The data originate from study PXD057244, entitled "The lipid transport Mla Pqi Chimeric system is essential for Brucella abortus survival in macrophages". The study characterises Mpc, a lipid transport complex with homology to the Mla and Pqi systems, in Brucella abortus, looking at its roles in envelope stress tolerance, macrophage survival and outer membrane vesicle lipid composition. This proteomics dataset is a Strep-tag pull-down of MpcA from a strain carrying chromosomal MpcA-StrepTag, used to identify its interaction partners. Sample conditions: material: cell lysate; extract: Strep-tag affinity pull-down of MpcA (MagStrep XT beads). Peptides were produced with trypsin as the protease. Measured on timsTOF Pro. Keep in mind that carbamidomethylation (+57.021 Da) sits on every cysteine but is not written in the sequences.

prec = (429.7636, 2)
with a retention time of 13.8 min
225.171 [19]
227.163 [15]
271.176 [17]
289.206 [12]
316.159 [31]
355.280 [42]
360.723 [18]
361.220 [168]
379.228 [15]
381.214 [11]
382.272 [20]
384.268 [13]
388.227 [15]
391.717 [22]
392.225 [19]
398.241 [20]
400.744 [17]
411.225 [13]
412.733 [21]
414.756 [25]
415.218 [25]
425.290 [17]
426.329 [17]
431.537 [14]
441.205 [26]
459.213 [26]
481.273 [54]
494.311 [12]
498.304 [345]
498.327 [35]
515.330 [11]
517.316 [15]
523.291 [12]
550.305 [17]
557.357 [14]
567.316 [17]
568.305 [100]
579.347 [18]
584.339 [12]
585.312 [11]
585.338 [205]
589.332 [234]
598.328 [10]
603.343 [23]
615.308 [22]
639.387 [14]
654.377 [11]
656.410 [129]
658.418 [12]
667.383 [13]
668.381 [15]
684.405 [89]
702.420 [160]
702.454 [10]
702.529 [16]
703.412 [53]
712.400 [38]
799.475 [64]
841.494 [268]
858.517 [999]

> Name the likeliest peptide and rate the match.
RIIDSVR [0.98]

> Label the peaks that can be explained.
361.220 -> y3, 589.332 -> y5, 702.420 -> y6, 498.304 -> b4, 585.338 -> b5, 684.405 -> b6, 481.273 -> b4-NH3, 568.305 -> b5-NH3, 667.383 -> b6-NH3, 355.280 -> a3, 656.410 -> a6, 858.517 -> p, 415.218 -> IDSV internal

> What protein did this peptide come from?
Saccharopine dehydrogenase family protein (BruAb1_0361, Q57F24), residues 43 to 49.

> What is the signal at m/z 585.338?
The signal at m/z 585.338 is annotated b5: the first 5 residues (RIIDS), charge 1+.

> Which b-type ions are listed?
b4, b5 and b6.

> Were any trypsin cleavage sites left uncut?
The missed-cleavage count is 1, with no cut after R1.